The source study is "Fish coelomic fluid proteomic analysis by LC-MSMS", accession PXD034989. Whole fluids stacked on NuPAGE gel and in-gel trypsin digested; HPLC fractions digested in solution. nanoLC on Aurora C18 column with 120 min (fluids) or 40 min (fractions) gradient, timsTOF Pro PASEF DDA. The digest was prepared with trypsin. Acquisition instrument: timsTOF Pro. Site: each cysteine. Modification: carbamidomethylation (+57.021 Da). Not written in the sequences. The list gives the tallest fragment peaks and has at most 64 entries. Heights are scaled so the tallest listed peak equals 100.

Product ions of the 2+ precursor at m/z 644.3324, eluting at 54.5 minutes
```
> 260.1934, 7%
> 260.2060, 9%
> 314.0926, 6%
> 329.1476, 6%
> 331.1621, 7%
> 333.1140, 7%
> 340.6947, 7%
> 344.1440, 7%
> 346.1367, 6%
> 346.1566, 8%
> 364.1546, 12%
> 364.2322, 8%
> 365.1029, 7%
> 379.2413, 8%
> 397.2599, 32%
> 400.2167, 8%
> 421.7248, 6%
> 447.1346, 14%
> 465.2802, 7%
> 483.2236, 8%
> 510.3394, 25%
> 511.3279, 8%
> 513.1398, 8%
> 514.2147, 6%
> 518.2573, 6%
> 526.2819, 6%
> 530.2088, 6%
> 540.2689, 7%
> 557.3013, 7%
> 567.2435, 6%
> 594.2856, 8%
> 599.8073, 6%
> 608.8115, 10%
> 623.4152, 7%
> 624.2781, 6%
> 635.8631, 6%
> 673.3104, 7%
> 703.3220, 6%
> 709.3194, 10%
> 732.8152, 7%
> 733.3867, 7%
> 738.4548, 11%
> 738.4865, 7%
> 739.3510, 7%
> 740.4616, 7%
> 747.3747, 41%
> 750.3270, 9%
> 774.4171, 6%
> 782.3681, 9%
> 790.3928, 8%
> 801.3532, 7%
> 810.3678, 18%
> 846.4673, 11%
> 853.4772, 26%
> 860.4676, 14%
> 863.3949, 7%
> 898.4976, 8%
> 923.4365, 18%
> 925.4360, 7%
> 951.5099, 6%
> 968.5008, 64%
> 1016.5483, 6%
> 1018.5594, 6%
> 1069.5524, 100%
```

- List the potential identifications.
  AFTDDDIIHLK
Estimated probability: 0.99

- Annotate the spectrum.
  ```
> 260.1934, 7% [y2]
> 260.2060, 9% [unknown]
> 314.0926, 6% [unknown]
> 329.1476, 6% [unknown]
> 331.1621, 7% [unknown]
> 333.1140, 7% [unknown]
> 340.6947, 7% [unknown]
> 344.1440, 7% [int(DDI)]
> 346.1367, 6% [unknown]
> 346.1566, 8% [unknown]
> 364.1546, 12% [unknown]
> 364.2322, 8% [int(IIH)]
> 365.1029, 7% [unknown]
> 379.2413, 8% [unknown]
> 397.2599, 32% [y3]
> 400.2167, 8% [unknown]
> 421.7248, 6% [unknown]
> 447.1346, 14% [int(TDDD)]
> 465.2802, 7% [unknown]
> 483.2236, 8% [unknown]
> 510.3394, 25% [y4]
> 511.3279, 8% [unknown]
> 513.1398, 8% [unknown]
> 514.2147, 6% [unknown]
> 518.2573, 6% [unknown]
> 526.2819, 6% [y9-H2O^2]
> 530.2088, 6% [unknown]
> 540.2689, 7% [unknown]
> 557.3013, 7% [unknown]
> 567.2435, 6% [unknown]
> 594.2856, 8% [unknown]
> 599.8073, 6% [y10-H2O^2]
> 608.8115, 10% [y10^2]
> 623.4152, 7% [y5]
> 624.2781, 6% [unknown]
> 635.8631, 6% [unknown]
> 673.3104, 7% [unknown]
> 703.3220, 6% [unknown]
> 709.3194, 10% [unknown]
> 732.8152, 7% [unknown]
> 733.3867, 7% [unknown]
> 738.4548, 11% [y6]
> 738.4865, 7% [unknown]
> 739.3510, 7% [unknown]
> 740.4616, 7% [unknown]
> 747.3747, 41% [unknown]
> 750.3270, 9% [unknown]
> 774.4171, 6% [unknown]
> 782.3681, 9% [unknown]
> 790.3928, 8% [unknown]
> 801.3532, 7% [unknown]
> 810.3678, 18% [unknown]
> 846.4673, 11% [unknown]
> 853.4772, 26% [y7]
> 860.4676, 14% [unknown]
> 863.3949, 7% [unknown]
> 898.4976, 8% [unknown]
> 923.4365, 18% [unknown]
> 925.4360, 7% [unknown]
> 951.5099, 6% [unknown]
> 968.5008, 64% [y8]
> 1016.5483, 6% [unknown]
> 1018.5594, 6% [unknown]
> 1069.5524, 100% [y9]
```
Likely co-fragmented peptide: AEAGVLGEFPAAR, 2+, precursor 644.34. Ions: b4 329.1476, y7 747.3747, y8 860.4676, y10 1016.5483